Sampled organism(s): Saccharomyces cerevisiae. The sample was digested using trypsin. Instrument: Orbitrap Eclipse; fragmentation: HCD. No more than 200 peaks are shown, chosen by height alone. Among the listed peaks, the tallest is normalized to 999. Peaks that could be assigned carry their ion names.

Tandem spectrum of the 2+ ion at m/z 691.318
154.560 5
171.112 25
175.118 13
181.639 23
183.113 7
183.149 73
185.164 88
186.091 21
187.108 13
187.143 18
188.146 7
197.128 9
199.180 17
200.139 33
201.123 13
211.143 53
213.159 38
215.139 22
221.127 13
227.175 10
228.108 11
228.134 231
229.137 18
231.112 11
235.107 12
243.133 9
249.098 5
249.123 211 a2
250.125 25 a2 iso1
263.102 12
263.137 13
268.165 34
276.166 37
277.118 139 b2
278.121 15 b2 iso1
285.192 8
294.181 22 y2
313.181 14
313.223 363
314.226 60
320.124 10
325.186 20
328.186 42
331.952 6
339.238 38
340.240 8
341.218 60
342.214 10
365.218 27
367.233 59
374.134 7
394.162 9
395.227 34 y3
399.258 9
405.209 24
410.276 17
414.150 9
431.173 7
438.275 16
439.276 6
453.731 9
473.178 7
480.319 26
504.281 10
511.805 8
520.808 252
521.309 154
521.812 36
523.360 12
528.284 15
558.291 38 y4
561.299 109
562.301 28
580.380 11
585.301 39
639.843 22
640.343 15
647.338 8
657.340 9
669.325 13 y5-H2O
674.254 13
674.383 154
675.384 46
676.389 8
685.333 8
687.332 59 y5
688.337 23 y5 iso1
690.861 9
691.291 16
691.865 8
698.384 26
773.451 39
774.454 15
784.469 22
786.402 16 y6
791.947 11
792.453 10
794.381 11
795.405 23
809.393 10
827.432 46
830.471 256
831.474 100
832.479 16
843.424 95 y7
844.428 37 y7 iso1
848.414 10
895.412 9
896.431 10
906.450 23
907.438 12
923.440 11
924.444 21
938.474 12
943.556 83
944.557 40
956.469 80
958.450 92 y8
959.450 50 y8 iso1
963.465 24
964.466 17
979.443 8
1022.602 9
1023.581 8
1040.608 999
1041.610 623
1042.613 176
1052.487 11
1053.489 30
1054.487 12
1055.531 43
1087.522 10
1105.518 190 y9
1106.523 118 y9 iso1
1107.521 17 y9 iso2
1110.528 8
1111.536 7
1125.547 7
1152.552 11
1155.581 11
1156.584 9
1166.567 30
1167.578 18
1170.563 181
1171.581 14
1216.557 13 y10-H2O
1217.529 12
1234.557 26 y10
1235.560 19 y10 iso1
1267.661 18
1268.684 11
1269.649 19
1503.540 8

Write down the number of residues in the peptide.
Peptide length = 11 residues.

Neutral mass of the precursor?
The m/z less the proton mass (1.00728), all multiplied by 2, is 1380.621 Da.

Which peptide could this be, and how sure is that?
- FEFDGVEYTFK | 0.99

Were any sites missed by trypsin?
Zero.

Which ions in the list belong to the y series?
y2, y3, y4, y5, y6, y7, y8, y9 and y10.

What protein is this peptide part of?
Histone acetyltransferase GCN5 (GCN5, Q03330), residues 77 to 87.